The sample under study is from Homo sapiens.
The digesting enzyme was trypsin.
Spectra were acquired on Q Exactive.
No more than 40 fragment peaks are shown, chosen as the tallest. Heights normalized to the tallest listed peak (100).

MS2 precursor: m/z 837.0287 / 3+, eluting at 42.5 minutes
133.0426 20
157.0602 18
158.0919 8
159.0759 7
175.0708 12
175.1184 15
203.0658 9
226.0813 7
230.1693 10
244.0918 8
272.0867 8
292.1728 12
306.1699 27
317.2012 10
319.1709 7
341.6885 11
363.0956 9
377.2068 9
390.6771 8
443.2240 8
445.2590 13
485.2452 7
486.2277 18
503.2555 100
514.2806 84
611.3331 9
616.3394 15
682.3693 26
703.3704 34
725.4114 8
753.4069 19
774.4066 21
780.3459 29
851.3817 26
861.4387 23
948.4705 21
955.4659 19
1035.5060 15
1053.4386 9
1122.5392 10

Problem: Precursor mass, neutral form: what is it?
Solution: A neutral mass of 2508.064 Da follows from (m/z − 1.00728) × 3.

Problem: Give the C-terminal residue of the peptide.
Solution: R, that is, arginine.

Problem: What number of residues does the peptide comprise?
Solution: The peptide has 23 residues.

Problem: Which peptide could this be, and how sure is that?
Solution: (tmt)-SQS(ph)PAASDC(cam)SSSSSSASLPSSGR
P(correct): 0.99

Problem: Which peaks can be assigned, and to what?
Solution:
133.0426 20 Imm-C(cam)
157.0602 18 int SS-18
158.0919 8 y1-17
159.0759 7 int AS
175.0708 12 int SS
175.1184 15 y1
203.0658 9 int SD
226.0813 7 none
230.1693 10 intact tag
244.0918 8 none
272.0867 8 none
292.1728 12 none
306.1699 27 none
317.2012 10 b1
319.1709 7 y3
341.6885 11 none
363.0956 9 int SDC(cam)
377.2068 9 none
390.6771 8 none
443.2240 8 none
445.2590 13 b2
485.2452 7 y5-18
486.2277 18 y5-17
503.2555 100 y5
514.2806 84 b3-98
611.3331 9 b4-98
616.3394 15 y6
682.3693 26 b5-98
703.3704 34 y7
725.4114 8 none
753.4069 19 b6-98
774.4066 21 y8
780.3459 29 b5
851.3817 26 b6
861.4387 23 y9
948.4705 21 y10
955.4659 19 b8-98
1035.5060 15 y11
1053.4386 9 b8
1122.5392 10 y12